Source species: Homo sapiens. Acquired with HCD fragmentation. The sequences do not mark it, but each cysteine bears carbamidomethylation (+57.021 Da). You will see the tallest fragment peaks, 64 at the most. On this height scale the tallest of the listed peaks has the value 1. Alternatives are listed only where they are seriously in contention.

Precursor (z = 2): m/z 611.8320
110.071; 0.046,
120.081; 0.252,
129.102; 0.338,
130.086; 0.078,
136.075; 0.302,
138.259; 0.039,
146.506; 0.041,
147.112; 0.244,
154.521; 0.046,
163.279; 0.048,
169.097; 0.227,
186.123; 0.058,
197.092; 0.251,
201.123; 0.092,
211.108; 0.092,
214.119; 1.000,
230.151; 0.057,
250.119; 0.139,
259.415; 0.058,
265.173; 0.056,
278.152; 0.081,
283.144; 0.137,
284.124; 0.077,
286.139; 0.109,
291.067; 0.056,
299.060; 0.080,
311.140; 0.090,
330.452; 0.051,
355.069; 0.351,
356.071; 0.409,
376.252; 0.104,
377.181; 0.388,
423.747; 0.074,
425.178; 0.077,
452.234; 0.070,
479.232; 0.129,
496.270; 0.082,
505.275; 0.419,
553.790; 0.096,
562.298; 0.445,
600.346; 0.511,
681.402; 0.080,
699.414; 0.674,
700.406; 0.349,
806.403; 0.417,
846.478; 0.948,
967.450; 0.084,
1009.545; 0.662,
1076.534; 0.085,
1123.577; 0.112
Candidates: {"VNYFVSHTKK": "secure, 99%"}
Monoisotopic mass: 1221.6506 Da
Intensity explained: 71%
Backbone bonds with an ion: 7 of 9
Source protein: Signal-transducing adaptor protein 2 (STAP2, Q9UGK3)
Organism: Homo sapiens
Observed mass: 1221.649 Da
Peaks accounted for: imm(H) (110.071), imm(F) (120.081), y1-H2O (129.102), y1-NH3 (130.086), imm(Y) (136.075), y1 (147.112), a2 (186.123), b2-NH3 (197.092), b2 (214.119), int(TK) (230.151), int(YF-CO) (283.144), int(YF) (311.140), y3 (376.252), b3 (377.181), y7++ (423.747), int(NYF) (425.178), y8-H2O++ (496.270), y8++ (505.275), y9-NH3++ (553.790), y9++ (562.298), y5 (600.346), y6-H2O (681.402), y6 (699.414), y7 (846.478), y8 (1009.545), b9 (1076.534), y9 (1123.577)